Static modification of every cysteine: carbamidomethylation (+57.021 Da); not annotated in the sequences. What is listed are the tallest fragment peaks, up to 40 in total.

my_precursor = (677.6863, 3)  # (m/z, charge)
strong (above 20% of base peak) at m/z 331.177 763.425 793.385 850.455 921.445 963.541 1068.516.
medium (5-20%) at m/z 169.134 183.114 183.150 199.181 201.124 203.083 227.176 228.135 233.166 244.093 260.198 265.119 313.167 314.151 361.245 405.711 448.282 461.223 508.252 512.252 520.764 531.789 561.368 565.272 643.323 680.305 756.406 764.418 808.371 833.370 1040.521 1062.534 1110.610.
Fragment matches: 183.114: internal-LS-H2O, 201.124: internal-LS, 244.093: internal-DQ, 260.198: y2, 361.245: y3, 448.282: y4, 461.223: b8 2+, 508.252: b4, 561.368: y5, 565.272: b5, 763.425: y7, 793.385: b7, 850.455: y8, 921.445: b8, 963.541: y9, 1040.521: a9, 1068.516: b9, 1110.610: y10
Sequence: IQHEGIDQFLSSDISTLK
ID confidence: almost certain
Modified residues: none
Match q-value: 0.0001
Measured neutral mass: 2030.037 Da
Order taken from the database: I1-E4, I6-D7, S12-D13, L17-K18

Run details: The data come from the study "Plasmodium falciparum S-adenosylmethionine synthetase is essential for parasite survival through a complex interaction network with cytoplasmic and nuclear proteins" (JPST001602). Sample details: organism: Plasmodium falciparum; strain: NF54; extract: streptavidin pull-down of biotinylated proteins; method: nanoLC-MS/MS Orbitrap Exploris 480 DDA positive mode. Peptides were generated by digestion with trypsin. Fragment ions were generated by HCD.